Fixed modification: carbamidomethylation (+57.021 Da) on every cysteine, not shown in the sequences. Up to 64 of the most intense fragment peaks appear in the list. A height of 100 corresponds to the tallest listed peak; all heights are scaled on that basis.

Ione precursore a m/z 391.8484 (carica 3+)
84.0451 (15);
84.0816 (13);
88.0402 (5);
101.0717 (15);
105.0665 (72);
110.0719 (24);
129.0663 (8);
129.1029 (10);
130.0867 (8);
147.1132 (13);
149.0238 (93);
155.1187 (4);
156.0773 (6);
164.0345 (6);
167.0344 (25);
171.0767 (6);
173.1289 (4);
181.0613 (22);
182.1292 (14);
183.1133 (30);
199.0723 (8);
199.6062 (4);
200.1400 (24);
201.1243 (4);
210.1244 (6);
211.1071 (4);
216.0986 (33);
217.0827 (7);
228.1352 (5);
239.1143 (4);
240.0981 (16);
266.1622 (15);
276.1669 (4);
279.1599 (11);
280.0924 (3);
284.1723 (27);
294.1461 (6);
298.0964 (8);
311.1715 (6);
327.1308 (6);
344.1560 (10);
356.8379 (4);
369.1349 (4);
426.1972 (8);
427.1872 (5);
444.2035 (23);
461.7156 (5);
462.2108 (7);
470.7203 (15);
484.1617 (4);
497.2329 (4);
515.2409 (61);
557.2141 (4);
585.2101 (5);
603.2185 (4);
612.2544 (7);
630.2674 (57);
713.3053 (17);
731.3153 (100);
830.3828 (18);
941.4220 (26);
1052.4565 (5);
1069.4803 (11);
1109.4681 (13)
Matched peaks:
y(1) +K: 147.1132
y(2) +H: 284.1723
y(3) +C: 444.2035
y(4) +A: 515.2409
y(5) +D: 630.2674
y(6) +T: 731.3153
y(7) +V: 830.3828
b(2) +SQ: 216.0986
b(3) +Q: 344.1560
y(1)-18: 129.1029
y(1)-17: 130.0867
y(2)-18: 266.1622
y(4)-18: 497.2329
y(5)-18: 612.2544
y(8)-17: 941.4220
y(8)-18^2: 470.7203
y(9)-17: 1069.4803
b(2)-17: 199.0723
b(3)-17: 327.1308
b(4)-17: 426.1972
b(7)-17: 713.3053
internal VT-28: 173.1289
internal VT-18: 183.1133
internal QV-28: 200.1400
internal VT: 201.1243
internal TD: 217.0827
internal QV: 228.1352
internal CH: 298.0964
internal ACH: 369.1349
internal DACH: 484.1617
immonium Q-17: 84.0451
immonium K-17: 84.0816
immonium D: 88.0402
immonium Q: 101.0717
immonium H: 110.0719
Assignment: SQQVTDACHK
Confidence in the match: 0.99
Not ruled out: none close
PTMs: only the fixed ones | Molecular formula: C46H76N16O18S | Calculated mass: 1172.5244 Da | Mass error: -0.9 ppm | Intensity explained: 63% | Residues whose order the peaks leave open: S1-Q2

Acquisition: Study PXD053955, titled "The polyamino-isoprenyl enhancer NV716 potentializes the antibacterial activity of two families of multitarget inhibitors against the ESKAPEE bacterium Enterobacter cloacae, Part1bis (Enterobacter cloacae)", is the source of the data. The sample is from Enterobacter cloacae. Conditions of this sample: strain: ATCC 23355; material: cell lysate; extract: streptavidin enrichment of click-labelled proteins. The proteins had been digested by trypsin. Instrument used: Q Exactive Plus. The software merged each recognised isotope cluster into one peak at charge 1.